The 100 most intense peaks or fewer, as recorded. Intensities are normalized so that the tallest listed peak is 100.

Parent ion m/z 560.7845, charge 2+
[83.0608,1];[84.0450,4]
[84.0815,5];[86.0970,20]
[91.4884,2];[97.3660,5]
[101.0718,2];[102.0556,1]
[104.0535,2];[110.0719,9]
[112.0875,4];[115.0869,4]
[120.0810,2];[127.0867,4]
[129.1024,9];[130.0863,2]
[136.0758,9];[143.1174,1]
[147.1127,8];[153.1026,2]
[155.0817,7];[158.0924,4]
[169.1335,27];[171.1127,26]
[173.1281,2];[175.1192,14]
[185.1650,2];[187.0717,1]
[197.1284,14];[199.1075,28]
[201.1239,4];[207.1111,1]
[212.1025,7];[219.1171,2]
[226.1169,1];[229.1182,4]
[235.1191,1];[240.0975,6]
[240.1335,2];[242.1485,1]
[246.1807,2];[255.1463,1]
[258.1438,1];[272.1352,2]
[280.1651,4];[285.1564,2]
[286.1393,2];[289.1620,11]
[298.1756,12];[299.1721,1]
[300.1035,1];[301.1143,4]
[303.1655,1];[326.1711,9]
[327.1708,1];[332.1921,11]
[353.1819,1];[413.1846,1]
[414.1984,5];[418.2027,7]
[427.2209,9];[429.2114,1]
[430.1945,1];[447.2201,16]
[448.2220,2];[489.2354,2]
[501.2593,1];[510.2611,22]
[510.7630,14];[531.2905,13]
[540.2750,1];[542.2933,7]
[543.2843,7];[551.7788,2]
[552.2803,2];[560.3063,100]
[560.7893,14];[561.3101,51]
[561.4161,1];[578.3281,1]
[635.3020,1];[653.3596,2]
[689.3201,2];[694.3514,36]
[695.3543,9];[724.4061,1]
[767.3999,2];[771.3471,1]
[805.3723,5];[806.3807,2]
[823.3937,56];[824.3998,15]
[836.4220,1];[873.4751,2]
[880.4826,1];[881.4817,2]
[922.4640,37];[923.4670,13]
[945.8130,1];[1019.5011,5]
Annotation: 175.12 is y1+ +R, 289.16 is y2+ +N, 418.20 is y3+ +E, 531.29 is y4+ +L, 694.35 is y5+ +Y, 823.39 is y6+ +E, 922.46 is y7+ +V, 510.26 is y8++ +P, 199.11 is b2+ +TP, 298.18 is b3+ +V, 427.22 is b4+ +E, 158.09 is y1-NH3+, 272.14 is y2-NH3+, 501.26 is y8-H2O++, 280.17 is b3-H2O+, 171.11 is a2+, 551.78 is prec-H2O++, 169.13 is PV-CO internal, 197.13 is PV internal, 201.12 is VE-CO internal, 229.12 is VE internal, 326.17 is PVE internal, 489.24 is PVEY internal, 84.05 is imm E-H2O, 86.10 is imm L/I, 102.06 is imm E, 112.09 is imm R-NH3, 136.08 is imm Y, 510.76 is y8++ 13C, 552.28 is prec-H2O++ 13C, 695.35 is y5+ 13C, 824.40 is y6+ 13C, 923.47 is y7+ 13C
Peptide call: TPVEYLENR
Conf.: near certain
Alternative assignments: -
PTMs: none | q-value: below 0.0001 | From protein: MOSC domain containing protein (Pden_4456, A1BAH6) | Taxon: Paracoccus denitrificans | Measured neutral mass: 1119.554 Da | Order not fixed by the main ion series: none

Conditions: The sample was prepared from Paracoccus denitrificans SD1. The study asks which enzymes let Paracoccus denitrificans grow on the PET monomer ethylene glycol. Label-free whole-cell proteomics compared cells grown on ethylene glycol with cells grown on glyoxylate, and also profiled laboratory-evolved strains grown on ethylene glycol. Sample details: material: cells. Enzyme used for proteolysis: trypsin. Measured on Orbitrap Exploris 480 (HCD).